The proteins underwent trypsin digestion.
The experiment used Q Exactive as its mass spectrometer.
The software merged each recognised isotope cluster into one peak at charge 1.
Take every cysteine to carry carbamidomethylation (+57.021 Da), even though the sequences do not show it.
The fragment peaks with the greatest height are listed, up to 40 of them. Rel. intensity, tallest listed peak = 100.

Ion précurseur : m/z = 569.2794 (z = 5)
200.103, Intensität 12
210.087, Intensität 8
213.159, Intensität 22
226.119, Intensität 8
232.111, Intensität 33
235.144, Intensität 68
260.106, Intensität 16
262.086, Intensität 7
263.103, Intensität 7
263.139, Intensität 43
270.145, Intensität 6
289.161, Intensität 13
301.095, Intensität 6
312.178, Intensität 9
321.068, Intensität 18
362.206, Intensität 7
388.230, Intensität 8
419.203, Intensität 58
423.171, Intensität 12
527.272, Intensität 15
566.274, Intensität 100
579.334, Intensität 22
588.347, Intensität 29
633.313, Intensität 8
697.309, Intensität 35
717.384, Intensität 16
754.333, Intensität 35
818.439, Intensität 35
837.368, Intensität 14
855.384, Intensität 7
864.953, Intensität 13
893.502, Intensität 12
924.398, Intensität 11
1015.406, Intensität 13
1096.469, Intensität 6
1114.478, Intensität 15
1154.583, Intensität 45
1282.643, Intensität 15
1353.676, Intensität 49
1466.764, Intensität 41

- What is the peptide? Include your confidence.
  1. RFDFMGTCVYVLAQTCGTRPGLHR | very high, 99%

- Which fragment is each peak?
  internal AQ (200.10), internal VL (213.16), internal CV-CO (232.11), internal VY-CO (235.14), internal CV (260.11), internal TC (262.09), internal FD (263.10), internal VY (263.14), y2 (312.18), internal VYV (362.21), b3 (419.20), internal CVY (423.17), y9^2 (527.27), b4 (566.27), y5 (579.33), y11-NH3^2 (633.31), b5 (697.31), b6 (754.33), b7-H2O (837.37), b7 (855.38), y15^2 (864.95), y8 (893.50), b8 (1015.41), b9-H2O (1096.47), b9 (1114.48), y10 (1154.58), y11 (1282.64), y12 (1353.68), y13 (1466.76)

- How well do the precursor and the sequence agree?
  We calculate m/z 569.2798, so the error is -0.7 ppm.

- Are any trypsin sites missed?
  After R1; 1 in total.

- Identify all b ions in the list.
  b3, b4, b5, b6, b7, b8 and b9.